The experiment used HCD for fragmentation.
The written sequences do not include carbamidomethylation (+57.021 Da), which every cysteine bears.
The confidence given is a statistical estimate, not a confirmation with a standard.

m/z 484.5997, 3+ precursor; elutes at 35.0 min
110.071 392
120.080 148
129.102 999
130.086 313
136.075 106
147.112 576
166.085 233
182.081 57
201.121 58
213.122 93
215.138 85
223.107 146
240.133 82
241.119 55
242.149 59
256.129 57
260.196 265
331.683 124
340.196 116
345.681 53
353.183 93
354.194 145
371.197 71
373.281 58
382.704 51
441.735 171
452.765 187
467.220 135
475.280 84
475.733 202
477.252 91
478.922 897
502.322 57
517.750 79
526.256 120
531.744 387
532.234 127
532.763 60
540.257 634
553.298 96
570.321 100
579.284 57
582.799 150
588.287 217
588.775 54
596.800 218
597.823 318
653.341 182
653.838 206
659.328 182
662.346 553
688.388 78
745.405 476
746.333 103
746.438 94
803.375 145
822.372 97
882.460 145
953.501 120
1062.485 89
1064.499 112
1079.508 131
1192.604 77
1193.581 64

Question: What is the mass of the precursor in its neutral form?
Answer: Mass (neutral) 1450.777 Da, computed as (m/z − 1.00728) × 3.

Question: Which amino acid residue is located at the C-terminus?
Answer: K, lysine.

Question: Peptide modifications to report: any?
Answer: Nope.

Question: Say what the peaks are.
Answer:
y1 +K	147.112
y2 +L	260.196
y3 +L	373.281
y4 +E	502.322
y6 +AD	688.388
y7 +G	745.405
y8 +H	882.460
y8(2+)	441.735
y9 +A	953.501
y9(2+)	477.252
y11(2+) +LQ	597.823
y12(2+) +E	662.346
b5	570.321
b6(2+) +H	354.194
b7(2+) +G	382.704
b9(2+) +AD	475.733
b10 +E	1079.508
b10(2+)	540.257
b11(2+) +L	596.800
b12(2+) +L	653.341
y1-H2O	129.102
y1-NH3	130.086
y12-NH3(2+)	653.838
b2-H2O	240.133
b2-NH3	241.119
b5-NH3	553.298
b6-NH3(2+)	345.681
b9-NH3(2+)	467.220
b10-NH3	1062.485
b10-NH3(2+)	531.744
b11-NH3(2+)	588.287
p-NH3(3+)	478.922
LQ internal	242.149
Imm-H	110.071

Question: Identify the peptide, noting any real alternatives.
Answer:
* KELQAHGADELLK (99%)

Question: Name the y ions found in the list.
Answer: y1, y2, y3, y4, y6, y7, y8, y9, y11 and y12.